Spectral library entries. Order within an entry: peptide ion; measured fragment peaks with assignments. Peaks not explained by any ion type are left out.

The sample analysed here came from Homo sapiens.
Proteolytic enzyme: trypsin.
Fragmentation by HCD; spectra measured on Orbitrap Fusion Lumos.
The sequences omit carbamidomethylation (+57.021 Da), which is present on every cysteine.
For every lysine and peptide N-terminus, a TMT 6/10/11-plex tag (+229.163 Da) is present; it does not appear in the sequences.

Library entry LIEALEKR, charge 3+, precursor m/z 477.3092
- m/z 230.171 rel 100 assignment tag ion
- m/z 266.693 rel 61 assignment y2(2+)
- m/z 585.382 rel 46 assignment b3
- m/z 656.418 rel 39 assignment b4
- m/z 423.276 rel 36 assignment y5(2+)
- m/z 175.119 rel 32 assignment y1
- m/z 343.255 rel 26 assignment b1
- m/z 544.338 rel 23 assignment y7(2+)
- m/z 456.340 rel 22 assignment b2
- m/z 628.399 rel 21 assignment b7(2+)
- m/z 898.544 rel 17 assignment b6
- m/z 644.393 rel 15 assignment y3-17
- m/z 769.502 rel 15 assignment b5
- m/z 515.350 rel 11 assignment y2-17
- m/z 315.260 rel 9 assignment a1
- m/z 158.093 rel 7 assignment y1-17
- m/z 974.578 rel 6 assignment y6
- m/z 471.309 rel 6 assignment precursor-18(3+)
- m/z 757.475 rel 6 assignment y4-17
- m/z 487.796 rel 6 assignment y6(2+)
Estimated confidence: 0.99

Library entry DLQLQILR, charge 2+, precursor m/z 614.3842
- m/z 827.482 rel 100 assignment b5
- m/z 586.341 rel 80 assignment b3
- m/z 230.170 rel 79 assignment tag ion
- m/z 175.119 rel 73 assignment y1
- m/z 883.570 rel 70 assignment y7
- m/z 699.424 rel 44 assignment b4
- m/z 940.564 rel 42 assignment b6
- m/z 345.198 rel 40 assignment b1
- m/z 458.282 rel 21 assignment b2
- m/z 271.177 rel 19 assignment y2-17
- m/z 770.486 rel 18 assignment y6
- m/z 1053.640 rel 18 assignment b7
- m/z 242.150 rel 17 assignment internal LQ
- m/z 605.872 rel 16 assignment precursor-17(2+)
- m/z 605.379 rel 11 assignment precursor-18(2+)
- m/z 158.092 rel 10 assignment y1-17
- m/z 799.482 rel 10 assignment a5
- m/z 642.430 rel 10 assignment y5
- m/z 558.342 rel 8 assignment a3
- m/z 430.285 rel 6 assignment a2
- m/z 288.203 rel 6 assignment y2
- m/z 671.428 rel 6 assignment a4
- m/z 401.284 rel 5 assignment y3
Estimated confidence: 0.99

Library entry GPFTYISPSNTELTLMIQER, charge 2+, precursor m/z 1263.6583
- m/z 795.423 rel 100 assignment b5
- m/z 908.507 rel 87 assignment b6
- m/z 995.539 rel 82 assignment b7
- m/z 632.358 rel 73 assignment b4
- m/z 230.169 rel 73 assignment tag ion
- m/z 1255.155 rel 59 assignment precursor-17(2+)
- m/z 531.309 rel 52 assignment b3
- m/z 1619.809 rel 51 assignment b13-17
- m/z 767.426 rel 48 assignment a5
- m/z 1531.780 rel 46 assignment y13
- m/z 175.118 rel 45 assignment y1
- m/z 287.191 rel 38 assignment b1
- m/z 503.317 rel 35 assignment a3
- m/z 1618.802 rel 31 assignment y14
- m/z 1003.557 rel 27 assignment y8
- m/z 604.363 rel 20 assignment a4
- m/z 890.467 rel 19 assignment y7
- m/z 777.414 rel 16 assignment b5-18
- m/z 676.342 rel 13 assignment y5
- m/z 789.423 rel 13 assignment y6
- m/z 1233.654 rel 12 assignment y10
- m/z 346.175 rel 11 assignment internal PFT
- m/z 977.520 rel 10 assignment b7-18
- m/z 1330.672 rel 9 assignment y11-17
- m/z 259.196 rel 9 assignment a1
- m/z 328.166 rel 8 assignment internal PFT-18
Estimated confidence: 0.99

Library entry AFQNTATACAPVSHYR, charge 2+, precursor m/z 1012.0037
- m/z 1003.499 rel 100 assignment precursor-17(2+)
- m/z 301.206 rel 63 assignment b1
- m/z 230.169 rel 62 assignment tag ion
- m/z 273.211 rel 52 assignment a1
- m/z 448.275 rel 33 assignment b2
- m/z 1265.615 rel 33 assignment b10
- m/z 576.332 rel 30 assignment b3
- m/z 989.457 rel 30 assignment y8
- m/z 1002.996 rel 30 assignment precursor-18(2+)
- m/z 1161.553 rel 29 assignment y10
- m/z 1447.695 rel 28 assignment y13
- m/z 1575.740 rel 26 assignment y14
- m/z 791.436 rel 25 assignment b5
- m/z 175.118 rel 24 assignment y1
Estimated confidence: 0.99